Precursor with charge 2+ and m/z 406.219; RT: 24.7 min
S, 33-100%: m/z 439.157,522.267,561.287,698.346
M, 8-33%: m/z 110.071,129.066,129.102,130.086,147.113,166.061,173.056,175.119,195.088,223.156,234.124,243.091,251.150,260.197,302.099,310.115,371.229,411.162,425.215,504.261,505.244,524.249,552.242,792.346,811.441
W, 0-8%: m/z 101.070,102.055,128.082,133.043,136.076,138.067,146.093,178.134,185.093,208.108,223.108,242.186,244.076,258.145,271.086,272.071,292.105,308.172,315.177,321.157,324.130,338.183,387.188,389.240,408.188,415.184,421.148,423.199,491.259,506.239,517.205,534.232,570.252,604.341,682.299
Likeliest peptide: IHGDELK (prob. 99%)
Monoisotopic mass: 810.4236 Da | Cleavages seen: 6 of 6 | Protein match: Acyl carrier protein (g.16701, A0A1B6F053) | Location: 89-95 | Residues whose order the peaks leave open: none
Explained peaks: y6 at 698.346, internal HGDE at 439.157, y5 at 561.287, b5 at 552.242, y1-H2O at 129.102, y1 at 147.113, immonium H at 110.071, b2 at 251.150, y2 at 260.197, y1-NH3 at 130.086, internal GDE at 302.099, a5 at 524.249, internal HGD at 310.115, a2 at 223.156, internal GD at 173.056, y3-H2O at 371.229, internal HG at 195.088, b4 at 423.199, y3 at 389.240, b5-H2O at 534.232, immonium E at 102.055, internal GDEL at 415.184, y2-H2O at 242.186, b3 at 308.172

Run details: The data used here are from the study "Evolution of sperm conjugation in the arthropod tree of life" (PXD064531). Recorded for this sample: organism: Cuerna striata; material: spermatostyles (pooled from several males); extract: SDS-PAGE gel slice, in-gel tryptic digest; fraction: gel slice 4. Proteins were cut into peptides with trypsin. The data come from Orbitrap Fusion Lumos.